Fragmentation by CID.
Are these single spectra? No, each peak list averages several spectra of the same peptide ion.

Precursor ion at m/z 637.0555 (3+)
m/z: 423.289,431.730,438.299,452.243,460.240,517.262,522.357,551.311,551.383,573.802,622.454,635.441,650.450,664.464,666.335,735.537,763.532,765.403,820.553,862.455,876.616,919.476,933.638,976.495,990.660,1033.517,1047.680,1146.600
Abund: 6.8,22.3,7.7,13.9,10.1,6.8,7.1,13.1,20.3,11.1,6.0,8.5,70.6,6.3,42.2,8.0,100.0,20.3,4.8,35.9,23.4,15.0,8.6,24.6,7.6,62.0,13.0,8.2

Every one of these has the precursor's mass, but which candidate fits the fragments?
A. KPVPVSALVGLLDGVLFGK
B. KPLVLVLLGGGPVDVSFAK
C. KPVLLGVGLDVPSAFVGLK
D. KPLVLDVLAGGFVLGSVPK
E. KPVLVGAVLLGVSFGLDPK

It is B, KPLVLVLLGGGPVDVSFAK. Per candidate, the matched b and y ions number 0 for A, 21 for B, 2 for C, 2 for D and 7 for E.

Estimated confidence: 99%
Interpreted peaks:
423.289,int PLVL
431.730,y(8)^2
438.299,b(4)
452.243,y(4)
460.240,y(9)^2
517.262,y(11)^2
522.357,int PLVLV
551.311,y(5)
551.383,b(5)
573.802,y(12)^2
622.454,a(6)
635.441,int PLVLVL
650.450,b(6)
666.335,y(6)
735.537,a(7)
763.532,b(7)
765.403,y(7)
862.455,y(8)
876.616,b(8)
919.476,y(9)
933.638,b(9)
976.495,y(10)
990.660,b(10)
1033.517,y(11)
1047.680,b(11)
1146.600,y(12)